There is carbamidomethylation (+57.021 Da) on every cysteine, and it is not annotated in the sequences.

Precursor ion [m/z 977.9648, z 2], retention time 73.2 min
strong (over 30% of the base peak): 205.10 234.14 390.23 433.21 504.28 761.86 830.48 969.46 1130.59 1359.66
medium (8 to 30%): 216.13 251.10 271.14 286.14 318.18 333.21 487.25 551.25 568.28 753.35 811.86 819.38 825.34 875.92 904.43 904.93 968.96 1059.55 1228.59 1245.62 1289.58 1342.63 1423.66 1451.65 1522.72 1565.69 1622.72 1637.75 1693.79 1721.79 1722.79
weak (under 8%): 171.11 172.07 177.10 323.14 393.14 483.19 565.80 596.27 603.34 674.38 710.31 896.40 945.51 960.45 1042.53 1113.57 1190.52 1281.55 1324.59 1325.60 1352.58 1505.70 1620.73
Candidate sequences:
1. FGLDYNDANDRAVNGVSK (prob. 99%)
Mods: none; Theoretical neutral mass: 1953.9181 Da; Mass error: -1.5 ppm; Source protein: Outer membrane porin (SPO3430, Q5LMY2); Location: 37-54; Species: Ruegeria pomeroyi; Observed mass: 1953.915 Da; Order not shown by the fragments: S17-K18
Matched peaks:
  171.11 internal-GL
  172.07 internal-NG
  177.10 a2
  205.10 b2
  216.13 y2-H2O
  234.14 y2
  271.14 internal-VNG
  286.14 internal-GLD
  318.18 b3
  333.21 y3
  390.23 y4
  393.14 internal-DYN
  433.21 b4
  487.25 y5-NH3
  504.28 y5
  565.80 y11^2
  568.28 a5
  596.27 b5
  603.34 y6
  674.38 y7
  710.31 b6
  753.35 y14-NH3^2
  761.86 y14^2
  811.86 b15^2
  819.38 y15^2
  825.34 b7
  830.48 y8
  875.92 y16^2
  896.40 b17-NH3^2
  904.43 y17^2
  904.93 y17^2 13C
  945.51 y9
  968.96 parent-H2O^2
  969.46 parent-NH3^2
  1042.53 y10-NH3
  1059.55 y10
  1113.57 y11-NH3
  1130.59 y11
  1228.59 y12-NH3
  1245.62 y12
  1281.55 b11
  1324.59 a12
  1325.60 a12 13C
  1342.63 y13-NH3
  1352.58 b12
  1359.66 y13
  1423.66 a13
  1451.65 b13
  1505.70 y14-NH3
  1522.72 y14
  1565.69 b14
  1620.73 y15-NH3
  1622.72 b15
  1637.75 y15
  1693.79 a16
  1721.79 b16
  1722.79 b16 13C

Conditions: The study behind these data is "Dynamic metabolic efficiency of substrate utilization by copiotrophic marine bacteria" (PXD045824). Organisms in this study: Alteromonas macleodii and Ruegeria pomeroyi DSS-3. Conditions of this sample: strain: DSS-3; material: cells; medium: acetate. Protein cleavage by trypsin. Spectra from Orbitrap Fusion.